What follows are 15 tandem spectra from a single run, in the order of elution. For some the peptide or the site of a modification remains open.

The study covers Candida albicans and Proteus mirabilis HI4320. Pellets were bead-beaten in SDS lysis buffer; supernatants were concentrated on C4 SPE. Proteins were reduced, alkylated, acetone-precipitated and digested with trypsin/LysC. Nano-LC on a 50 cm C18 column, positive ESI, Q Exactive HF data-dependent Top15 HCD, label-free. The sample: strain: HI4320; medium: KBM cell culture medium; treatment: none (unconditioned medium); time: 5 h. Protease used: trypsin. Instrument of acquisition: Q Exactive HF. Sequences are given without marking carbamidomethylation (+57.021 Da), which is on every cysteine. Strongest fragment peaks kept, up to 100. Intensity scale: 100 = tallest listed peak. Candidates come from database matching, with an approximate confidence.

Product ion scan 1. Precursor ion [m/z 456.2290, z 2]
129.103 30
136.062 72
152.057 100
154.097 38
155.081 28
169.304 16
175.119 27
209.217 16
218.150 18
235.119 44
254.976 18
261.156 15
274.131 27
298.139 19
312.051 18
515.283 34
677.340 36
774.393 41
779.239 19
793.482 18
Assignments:
- 235.119: b2
- 774.393: y7
- 677.340: y6
- 175.119: y1
- 274.131: b3-H2O
Best hit: HPGQVMSR
Assignment confidence: 90%
Close rivals: n/a
Molecular formula: C37H62N14O11S
Calculated mass: 910.4443 Da
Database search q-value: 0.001
Source protein: tRNA (cytidine/uridine-2'-O-)-methyltransferase TrmJ (trmJ, B4EZV0)
Protein positions: 204-211

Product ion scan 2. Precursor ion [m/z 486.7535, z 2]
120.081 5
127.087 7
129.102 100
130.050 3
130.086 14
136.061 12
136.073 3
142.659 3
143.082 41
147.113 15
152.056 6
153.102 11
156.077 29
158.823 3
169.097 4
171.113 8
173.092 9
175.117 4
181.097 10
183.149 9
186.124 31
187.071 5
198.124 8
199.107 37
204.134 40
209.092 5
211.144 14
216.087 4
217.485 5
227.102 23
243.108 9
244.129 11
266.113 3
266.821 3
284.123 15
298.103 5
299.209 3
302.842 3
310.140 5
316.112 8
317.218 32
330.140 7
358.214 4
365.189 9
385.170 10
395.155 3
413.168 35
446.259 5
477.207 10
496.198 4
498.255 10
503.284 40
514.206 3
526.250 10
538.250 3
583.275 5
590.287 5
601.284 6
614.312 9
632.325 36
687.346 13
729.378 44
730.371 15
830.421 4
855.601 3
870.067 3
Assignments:
- 129.102: y1-H2O
- 729.378: y7
- 143.082: b2
- 204.134: y2
- 503.284: y5
- 632.325: y6
- 413.168: internal-PEGE
- 317.218: y3
- 186.124: y2-H2O
- 284.123: internal-PEG
- 147.113: y1
- 130.086: y1-NH3
- 244.129: b3
- 385.170: internal-TPEG
- 526.250: internal-PEGEL
- 614.312: y6-H2O
- 365.189: y7 2+
- 316.112: internal-EGE
- 583.275: internal-PEGELG
- 298.103: internal-EGE-H2O
- 446.259: y4
- 830.421: y8
- 266.113: internal-PEG-H2O
- 299.209: y3-H2O
Best hit: AATPEGELGK
Assignment confidence: 99%
Close rivals: n/a
Molecular formula: C41H69N11O16
Calculated mass: 971.4924 Da
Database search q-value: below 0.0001
Source protein: Phosphoenolpyruvate carboxylase (ppc, B4F183)
Protein positions: 683-692

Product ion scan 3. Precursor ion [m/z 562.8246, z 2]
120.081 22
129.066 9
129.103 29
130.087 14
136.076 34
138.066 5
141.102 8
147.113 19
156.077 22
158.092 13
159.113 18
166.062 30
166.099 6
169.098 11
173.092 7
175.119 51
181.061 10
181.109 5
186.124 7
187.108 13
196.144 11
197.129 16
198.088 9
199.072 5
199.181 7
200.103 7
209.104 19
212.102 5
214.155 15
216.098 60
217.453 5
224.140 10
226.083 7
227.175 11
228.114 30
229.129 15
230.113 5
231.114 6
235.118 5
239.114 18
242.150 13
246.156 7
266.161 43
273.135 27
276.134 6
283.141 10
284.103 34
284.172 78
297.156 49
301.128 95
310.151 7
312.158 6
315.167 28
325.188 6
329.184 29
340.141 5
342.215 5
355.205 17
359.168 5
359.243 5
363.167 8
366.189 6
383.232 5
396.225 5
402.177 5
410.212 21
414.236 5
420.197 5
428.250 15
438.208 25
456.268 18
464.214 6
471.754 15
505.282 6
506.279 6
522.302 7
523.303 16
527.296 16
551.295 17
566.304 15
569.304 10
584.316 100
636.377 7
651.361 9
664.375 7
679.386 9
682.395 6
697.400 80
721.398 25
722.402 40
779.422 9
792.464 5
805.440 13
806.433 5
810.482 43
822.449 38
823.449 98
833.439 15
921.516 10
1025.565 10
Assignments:
- 584.316: y6
- 697.400: y7
- 284.172: y2
- 297.156: b3-H2O
- 266.161: y2-H2O
- 810.482: y8
- 329.184: internal-SQL
- 129.103: y1-H2O
- 315.167: b3
- 147.113: y1
- 159.113: a2
- 355.205: y3
- 527.296: y5
- 428.250: b4
- 566.304: y6-H2O
- 130.087: y1-NH3
- 187.108: b2
- 242.150: internal-LGA
- 169.098: b2-H2O
- 921.516: y9-NH3
- 679.386: y7-H2O
- 310.151: internal-TAH
- 212.102: internal-GAT-H2O
- 230.113: internal-GAT
Best hit: VSQLLGATAHK
Assignment confidence: 99%
Close rivals: n/a
Molecular formula: C49H85N15O15
Calculated mass: 1123.6350 Da
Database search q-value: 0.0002
Source protein: 7-cyano-7-deazaguanine synthase (queC, B4EU60)
Protein positions: 49-59

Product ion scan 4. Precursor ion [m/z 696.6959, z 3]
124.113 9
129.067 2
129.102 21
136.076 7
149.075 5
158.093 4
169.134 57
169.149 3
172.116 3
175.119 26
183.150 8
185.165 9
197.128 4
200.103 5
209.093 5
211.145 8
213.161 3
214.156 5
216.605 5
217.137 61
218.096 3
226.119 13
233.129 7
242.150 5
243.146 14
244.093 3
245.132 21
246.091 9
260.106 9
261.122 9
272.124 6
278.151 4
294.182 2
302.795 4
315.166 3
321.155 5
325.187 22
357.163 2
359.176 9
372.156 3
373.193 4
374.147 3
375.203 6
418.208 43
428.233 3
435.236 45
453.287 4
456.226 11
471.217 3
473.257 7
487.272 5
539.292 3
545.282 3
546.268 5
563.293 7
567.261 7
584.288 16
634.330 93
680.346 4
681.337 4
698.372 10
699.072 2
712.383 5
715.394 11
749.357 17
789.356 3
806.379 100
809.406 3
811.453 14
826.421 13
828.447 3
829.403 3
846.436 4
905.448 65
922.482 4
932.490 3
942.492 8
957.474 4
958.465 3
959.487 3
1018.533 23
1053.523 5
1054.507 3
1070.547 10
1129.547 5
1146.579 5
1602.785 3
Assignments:
- 806.379: y7
- 634.330: y5
- 905.448: y8
- 217.137: a2
- 435.236: y3
- 418.208: y3-NH3
- 175.119: y1
- 1018.533: y9
- 325.187: internal-PLN
- 245.132: b2
- 749.357: y6
- 584.288: internal-PLNMQ
- 811.453: b7
- 243.146: internal-NK
- 226.119: internal-QP
- 456.226: internal-PLNM
- 1070.547: b9
- 185.165: internal-LV-CO
- 261.122: internal-PY
- 359.176: b3
- 246.091: internal-MN
- 260.106: internal-MQ
- 942.492: b8
- 211.145: internal-PL
- 183.150: internal-PL-CO
- 136.076: immonium Y
- 563.293: y4
- 233.129: internal-PY-CO
- 272.124: internal-VGD
- 321.155: y2-NH3
- 546.268: y4-NH3
- 200.103: internal-AQ
- 1053.523: b9-NH3
- 214.156: internal-QL-CO
- 487.272: b4
- 242.150: internal-QL
- 373.193: internal-MQL
- 158.093: y1-NH3
- 922.482: y16 2+
- 218.096: internal-MN-CO
- 244.093: internal-GDA
- 789.356: y7-NH3
- 374.147: internal-NMQ
- 545.282: y4-H2O
- 213.161: internal-LV
Best hit: IMNKPLNMQLVGDAQPYR
Assignment confidence: 98%
Close rivals: n/a
Molecular formula: C91H150N26O26S2
Calculated mass: 2087.0656 Da
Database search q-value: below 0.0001
Source protein: ATP-dependent RNA helicase DeaD (deaD, B4F2C5)
Protein positions: 545-562

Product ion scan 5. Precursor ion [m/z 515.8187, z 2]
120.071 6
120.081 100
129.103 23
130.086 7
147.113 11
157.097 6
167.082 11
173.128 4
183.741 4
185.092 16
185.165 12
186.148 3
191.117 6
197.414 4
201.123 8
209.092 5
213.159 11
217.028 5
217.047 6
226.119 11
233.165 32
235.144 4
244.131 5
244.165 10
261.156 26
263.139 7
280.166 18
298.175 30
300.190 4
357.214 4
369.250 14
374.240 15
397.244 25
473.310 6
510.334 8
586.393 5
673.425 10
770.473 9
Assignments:
- 120.081: immonium F
- 233.165: a2
- 298.175: internal-PSL
- 397.244: internal-PSLV
- 129.103: y1-H2O
- 280.166: internal-PSL-H2O
- 185.092: internal-PS
- 374.240: y3
- 185.165: internal-LV-CO
- 147.113: y1
- 213.159: internal-LV
- 167.082: internal-PS-H2O
- 673.425: y6
- 201.123: internal-SL
- 130.086: y1-NH3
- 473.310: y4
- 157.097: internal-PS-CO
- 586.393: y5
- 244.131: y2-NH3
- 300.190: internal-SLV
- 173.128: internal-SL-CO
- 357.214: y3-NH3
Best hit: IFPSLVINK
Assignment confidence: 99%
Close rivals: n/a
Molecular formula: C50H83N11O12
Calculated mass: 1029.6223 Da
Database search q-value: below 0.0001
Source protein: Membrane protein (PMI0167, B4EUA5)
Protein positions: 157-165

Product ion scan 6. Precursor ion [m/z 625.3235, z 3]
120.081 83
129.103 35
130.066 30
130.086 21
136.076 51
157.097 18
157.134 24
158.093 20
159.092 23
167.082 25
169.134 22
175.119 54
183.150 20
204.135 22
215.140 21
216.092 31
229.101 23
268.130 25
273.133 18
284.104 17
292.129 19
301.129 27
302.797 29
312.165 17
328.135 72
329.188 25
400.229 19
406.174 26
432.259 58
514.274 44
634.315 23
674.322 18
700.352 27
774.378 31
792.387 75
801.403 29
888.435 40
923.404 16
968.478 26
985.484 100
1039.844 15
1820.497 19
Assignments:
- 985.484: y9
- 175.119: y1
- 136.076: immonium Y
- 514.274: y5
- 888.435: y8
- 801.403: y7
- 700.352: y6
- 406.174: internal-NYQ
- 329.188: b3
- 159.092: immonium W
- 215.140: b2
- 158.093: y1-NH3
- 400.229: y4
- 674.322: b6-NH3
- 312.165: y3-NH3
Best hit: ITNYQAVVPSTWNAGPR
Assignment confidence: 99%
Close rivals: n/a
Molecular formula: C84H128N24O25
Calculated mass: 1872.9482 Da
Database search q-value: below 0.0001
Source protein: hydrogenase (acceptor) (hybC, B4F2X0)
Protein positions: 493-509

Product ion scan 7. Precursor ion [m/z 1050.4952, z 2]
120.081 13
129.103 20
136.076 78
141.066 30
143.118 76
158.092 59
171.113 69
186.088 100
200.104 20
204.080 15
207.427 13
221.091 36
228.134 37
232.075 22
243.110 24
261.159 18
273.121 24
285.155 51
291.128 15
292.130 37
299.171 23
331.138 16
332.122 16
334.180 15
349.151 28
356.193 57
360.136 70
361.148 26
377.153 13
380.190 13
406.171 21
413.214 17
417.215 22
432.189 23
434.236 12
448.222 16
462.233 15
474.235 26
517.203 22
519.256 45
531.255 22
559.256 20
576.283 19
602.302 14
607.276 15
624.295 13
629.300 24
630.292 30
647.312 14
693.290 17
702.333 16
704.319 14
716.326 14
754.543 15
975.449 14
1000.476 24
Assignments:
- 186.088: internal-AGG
- 136.076: immonium Y
- 143.118: a2
- 360.136: internal-CAQ
- 171.113: b2
- 356.193: b4
- 285.155: internal-VGQ
- 292.130: internal-GYA
- 228.134: b3
- 630.292: b7-NH3
- 349.151: internal-QGY
- 1000.476: b12-H2O
- 243.110: internal-GQG
- 273.121: y3-H2O
- 629.300: b7-H2O
- 299.171: internal-INA
- 406.171: internal-GQGY
- 559.256: b6-NH3
- 576.283: b6
- 413.214: b5
- 448.222: internal-YGIN
- 607.276: y6-NH3
- 462.233: internal-QYGI
- 291.128: y3
- 647.312: b7
- 624.295: y6
Best hit: AVGQGYAGGLGSVCAQYGINAS
Assignment confidence: 90%
Close rivals: n/a
Molecular formula: C89H138N26O31S
Calculated mass: 2098.9742 Da
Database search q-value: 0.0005
Source protein: Tellurite resistance protein (terD, B4EW72)
Protein positions: 171-192

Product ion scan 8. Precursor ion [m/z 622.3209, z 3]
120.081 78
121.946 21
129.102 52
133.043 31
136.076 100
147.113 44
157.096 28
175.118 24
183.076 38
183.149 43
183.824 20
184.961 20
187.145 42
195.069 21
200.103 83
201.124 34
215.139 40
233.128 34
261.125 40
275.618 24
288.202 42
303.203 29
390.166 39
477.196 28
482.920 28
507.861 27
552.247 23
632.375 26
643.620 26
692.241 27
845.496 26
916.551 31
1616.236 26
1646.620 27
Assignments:
- 136.076: immonium Y
- 200.103: b2
- 129.102: y1-H2O
- 147.113: y1
- 390.166: internal-PYE
- 183.076: b2-NH3
- 133.043: immonium C(cam)
- 916.551: y9
- 303.203: y3
- 477.196: internal-SPYE
Best hit: AQSPYECLATLNTLGVK
Assignment confidence: 90%
Close rivals: n/a
Molecular formula: C81H133N21O27S
Calculated mass: 1863.9400 Da
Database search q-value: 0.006
Source protein: Argininosuccinate synthase (argG, B4F1G8)
Protein positions: 239-255

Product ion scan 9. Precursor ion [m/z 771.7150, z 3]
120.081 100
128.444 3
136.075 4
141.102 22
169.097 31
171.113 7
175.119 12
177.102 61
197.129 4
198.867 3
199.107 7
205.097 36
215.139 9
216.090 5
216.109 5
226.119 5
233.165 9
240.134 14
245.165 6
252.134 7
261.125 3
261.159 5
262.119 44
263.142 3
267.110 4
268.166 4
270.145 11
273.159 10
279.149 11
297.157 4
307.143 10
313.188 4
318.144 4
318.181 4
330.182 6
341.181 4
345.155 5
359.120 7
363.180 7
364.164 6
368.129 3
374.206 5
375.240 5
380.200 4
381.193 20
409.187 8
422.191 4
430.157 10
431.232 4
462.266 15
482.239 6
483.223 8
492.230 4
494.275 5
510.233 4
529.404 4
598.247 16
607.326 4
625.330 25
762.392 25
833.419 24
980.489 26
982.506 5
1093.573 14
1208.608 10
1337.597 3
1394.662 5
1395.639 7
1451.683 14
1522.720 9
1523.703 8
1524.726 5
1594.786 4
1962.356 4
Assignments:
- 120.081: immonium F
- 177.102: a2
- 262.119: b3
- 205.097: b2
- 169.097: internal-PA
- 980.489: y8
- 762.392: y6
- 625.330: y5
- 833.419: y7
- 141.102: internal-PA-CO
- 381.193: a4
- 462.266: y4
- 1093.573: y9
- 1451.683: y13
- 240.134: internal-PAA
- 175.119: y1
- 270.145: internal-TPA
- 1208.608: y10
- 1522.720: y14
- 215.139: internal-IT
- 233.165: internal-FI-CO
- 409.187: b4
- 483.223: internal-PAAGGE
- 199.107: internal-TP
- 252.134: internal-TPA-H2O
- 359.120: internal-GGED
- 171.113: internal-TP-CO
- 482.239: y8-NH3 2+
- 1394.662: y12
- 261.159: internal-FI
- 375.240: y3
- 341.181: internal-TPAA
- 607.326: y5-H2O
- 297.157: internal-PAAG
- 318.181: internal-GFI
- 136.075: immonium Y
- 197.129: internal-IT-H2O
Best hit: GFGFITPAAGGEDIFAHYSSIR
Assignment confidence: 98%
Close rivals: n/a
Molecular formula: C107H153N27O31
Calculated mass: 2312.1226 Da
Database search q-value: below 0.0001
Source protein: Cold shock-like protein CspD (cspD, B4EV81)
Protein positions: 14-35

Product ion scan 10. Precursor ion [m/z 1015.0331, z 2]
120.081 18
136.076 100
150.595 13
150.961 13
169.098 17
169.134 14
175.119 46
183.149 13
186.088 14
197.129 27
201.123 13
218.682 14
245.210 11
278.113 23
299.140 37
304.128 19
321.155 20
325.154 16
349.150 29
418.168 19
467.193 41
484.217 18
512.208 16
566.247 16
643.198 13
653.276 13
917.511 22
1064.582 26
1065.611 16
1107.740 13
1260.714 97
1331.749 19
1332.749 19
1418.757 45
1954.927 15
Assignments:
- 136.076: immonium Y
- 1260.714: y12
- 175.119: y1
- 1418.757: y14
- 299.140: a2
- 349.150: internal-YGGA
- 197.129: internal-PV
- 1064.582: y10
- 278.113: internal-YGG
- 917.511: y9
- 1332.749: y13 13C
- 1331.749: y13
- 484.217: a5
- 120.081: immonium F
- 512.208: b5
Best hit: YYGGAVSAPVFGTIMGAVLR
Assignment confidence: 90%
Close rivals: n/a
Molecular formula: C94H145N23O25S
Calculated mass: 2028.0503 Da
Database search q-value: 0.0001
Source protein: Peptidoglycan D,D-transpeptidase FtsI (ftsI, B4F117)
Protein positions: 550-569

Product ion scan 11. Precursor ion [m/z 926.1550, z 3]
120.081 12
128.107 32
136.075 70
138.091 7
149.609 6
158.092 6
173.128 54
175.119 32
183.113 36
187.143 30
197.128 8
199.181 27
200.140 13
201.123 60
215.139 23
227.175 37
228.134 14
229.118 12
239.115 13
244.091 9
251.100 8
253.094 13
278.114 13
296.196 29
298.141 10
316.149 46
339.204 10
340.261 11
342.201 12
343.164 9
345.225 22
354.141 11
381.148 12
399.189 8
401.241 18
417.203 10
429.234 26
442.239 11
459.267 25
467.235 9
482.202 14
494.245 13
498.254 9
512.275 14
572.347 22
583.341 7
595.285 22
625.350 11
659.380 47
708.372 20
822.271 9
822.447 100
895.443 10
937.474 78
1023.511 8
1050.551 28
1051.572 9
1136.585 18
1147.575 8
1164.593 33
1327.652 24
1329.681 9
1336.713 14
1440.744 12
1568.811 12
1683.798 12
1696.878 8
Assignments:
- 822.447: y7
- 937.474: y8
- 136.075: immonium Y
- 201.123: b2
- 173.128: a2
- 659.380: y6
- 316.149: internal-LSD
- 227.175: internal-LL
- 183.113: b2-H2O
- 1164.593: y10
- 175.119: y1
- 187.143: internal-TL-CO
- 296.196: b3-H2O
- 1050.551: y9
- 199.181: internal-LL-CO
- 429.234: internal-LSDL
- 459.267: y4
- 1327.652: y11
- 215.139: internal-TL
- 572.347: y5
- 345.225: y3
- 401.241: b4
- 228.134: internal-NL
- 482.202: internal-THDQ
- 1336.713: b12
- 200.140: internal-NL-CO
- 253.094: internal-HD
- 239.115: internal-TH
- 278.114: internal-YN
- 229.118: internal-DL
- 1568.811: y13
- 342.201: internal-DLL
- 381.148: internal-HDQ
- 1440.744: y12
- 354.141: internal-THD
- 442.239: y4-NH3
- 340.261: internal-LLL
- 298.141: internal-LSD-H2O
- 498.254: b5-H2O
- 244.091: internal-DQ
- 197.128: internal-TL-H2O
- 1147.575: y10-NH3
- 251.100: internal-YS
- 158.092: y1-NH3
Best hit: VTLSDLLLTHDQLYNLDYSLNGLR
Assignment confidence: 99%
Close rivals: n/a
Molecular formula: C124H198N32O40
Calculated mass: 2775.4443 Da
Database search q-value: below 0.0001
Source protein: Uncharacterized protein (PMIP50, B1VJ90)
Protein positions: 46-69

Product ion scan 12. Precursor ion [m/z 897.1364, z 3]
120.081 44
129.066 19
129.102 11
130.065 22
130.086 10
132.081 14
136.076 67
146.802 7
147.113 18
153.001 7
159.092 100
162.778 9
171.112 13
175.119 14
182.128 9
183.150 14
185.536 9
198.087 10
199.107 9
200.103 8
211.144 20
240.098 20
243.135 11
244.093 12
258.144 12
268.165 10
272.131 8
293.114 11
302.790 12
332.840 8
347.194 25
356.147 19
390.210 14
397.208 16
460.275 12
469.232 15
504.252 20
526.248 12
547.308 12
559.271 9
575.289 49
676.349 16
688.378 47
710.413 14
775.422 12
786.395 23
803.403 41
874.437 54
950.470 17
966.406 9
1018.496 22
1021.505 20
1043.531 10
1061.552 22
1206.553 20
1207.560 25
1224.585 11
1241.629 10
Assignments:
- 159.092: immonium W
- 136.076: immonium Y
- 347.194: y3
- 1018.496: y9
- 1061.552: b9
- 356.147: internal-PEE
- 147.113: y1
- 676.349: y6
- 469.232: internal-PEEL
- 710.413: b6
- 775.422: y7
- 258.144: y2-H2O
- 460.275: y4
- 547.308: y5
- 129.102: y1-H2O
- 1241.629: b11-H2O
- 1043.531: b9-H2O
- 130.086: y1-NH3
Best hit: KPEELLTSYPTWLLNEVESLAEK
Assignment confidence: 90%
Close rivals: n/a
Molecular formula: C123H193N27O40
Calculated mass: 2688.3898 Da
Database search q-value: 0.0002
Source protein: Ferrous iron transport protein B (feoB, B4EZM3)
Protein positions: 172-194

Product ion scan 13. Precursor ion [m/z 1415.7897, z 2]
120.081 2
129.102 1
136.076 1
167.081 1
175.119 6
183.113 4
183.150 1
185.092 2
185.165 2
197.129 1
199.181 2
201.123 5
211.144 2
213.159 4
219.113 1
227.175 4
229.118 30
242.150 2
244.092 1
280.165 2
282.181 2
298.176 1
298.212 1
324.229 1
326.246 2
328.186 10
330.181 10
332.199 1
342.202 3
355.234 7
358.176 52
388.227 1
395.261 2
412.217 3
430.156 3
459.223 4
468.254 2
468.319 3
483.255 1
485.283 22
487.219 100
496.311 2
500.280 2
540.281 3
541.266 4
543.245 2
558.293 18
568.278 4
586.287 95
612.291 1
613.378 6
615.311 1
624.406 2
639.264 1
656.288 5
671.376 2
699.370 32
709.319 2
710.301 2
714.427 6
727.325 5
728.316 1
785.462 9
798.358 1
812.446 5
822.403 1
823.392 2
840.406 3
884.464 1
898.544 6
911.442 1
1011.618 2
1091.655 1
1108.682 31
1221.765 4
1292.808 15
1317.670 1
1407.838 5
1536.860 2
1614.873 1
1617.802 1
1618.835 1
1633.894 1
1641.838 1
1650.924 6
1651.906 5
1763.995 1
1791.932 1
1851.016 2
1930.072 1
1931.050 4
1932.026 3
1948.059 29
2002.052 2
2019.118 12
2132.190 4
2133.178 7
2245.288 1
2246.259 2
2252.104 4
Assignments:
- 487.219: b4
- 586.287: b5
- 358.176: b3
- 699.370: b6
- 1108.682: y10
- 229.118: internal-VE
- 1948.059: y18
- 485.283: y4
- 558.293: a5
- 1292.808: y12
- 2019.118: y19
- 328.186: internal-VEV
- 330.181: a3
- 785.462: y7
- 2133.178: y20 13C
- 714.427: y6
- 1650.924: y15
- 613.378: y5
- 175.119: y1
- 898.544: y8
- 1407.838: y13
- 812.446: b7
- 201.123: internal-SI
- 656.288: internal-PSINED
- 2132.190: y20
- 1221.765: y11
- 459.223: a4
- 568.278: b5-H2O
- 1931.050: y18-NH3
- 213.159: internal-VI
- 183.113: internal-SI-H2O
- 412.217: internal-PSIN
- 342.202: internal-EVI
- 430.156: internal-NEDA
- 1851.016: y17
- 671.376: a6
- 280.165: internal-PSI-H2O
- 468.254: y4-NH3
- 211.144: internal-LP
- 120.081: immonium F
- 1536.860: y14
- 185.092: internal-PS
- 496.311: internal-PILAT
- 624.406: internal-PILATK
- 326.246: internal-VII
- 185.165: internal-VI-CO
- 282.181: internal-IAP
- 1011.618: y9
- 2245.288: y21
- 298.176: internal-PSI
- 244.092: internal-NE
- 388.227: y3
- 1633.894: y15-NH3
- 1763.995: y16
- 1930.072: y18-H2O
- 1091.655: y10-NH3
- 167.081: internal-PS-H2O
- 324.229: internal-LPI
- 183.150: internal-LP-CO
- 298.212: internal-IIA
Best hit: [Gln->pyro-Glu]-QFVEVIIAPSINEDALPILATKPNVR
Assignment confidence: 99%
Close rivals: n/a
Molecular formula: C130H212N32O38
Calculated mass: 2829.5640 Da
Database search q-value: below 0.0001
Source protein: Bifunctional purine biosynthesis protein PurH (purH, B4EYT2)
Protein positions: 338-363
Probably co-isolated: LLQLLPDTFYQQTVTEITLDEVPR (2+, m/z 1416.75): b2 227.175, b3 355.234, b4 468.319, y4 500.280, y5 615.311, y19 2252.104

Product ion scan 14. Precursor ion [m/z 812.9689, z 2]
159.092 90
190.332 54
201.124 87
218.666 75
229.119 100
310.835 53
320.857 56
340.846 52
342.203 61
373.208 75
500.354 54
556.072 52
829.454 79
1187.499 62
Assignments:
- 229.119: b2
- 159.092: immonium W
- 201.124: a2
- 373.208: y3
- 342.203: b3
Best hit: DLLWLLQAVVTPEK
Assignment confidence: 60%
Close rivals: n/a

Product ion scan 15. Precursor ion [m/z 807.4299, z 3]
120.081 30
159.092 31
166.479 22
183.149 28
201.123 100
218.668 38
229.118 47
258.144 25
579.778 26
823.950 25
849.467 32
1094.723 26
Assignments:
- 201.123: a2
- 229.118: b2
- 849.467: y7
- 159.092: immonium W
- 120.081: immonium F
- 258.144: y2-H2O
Best hit: DLAQLSWFETGPLLAIEFLEK
Assignment confidence: 60%
Close rivals: n/a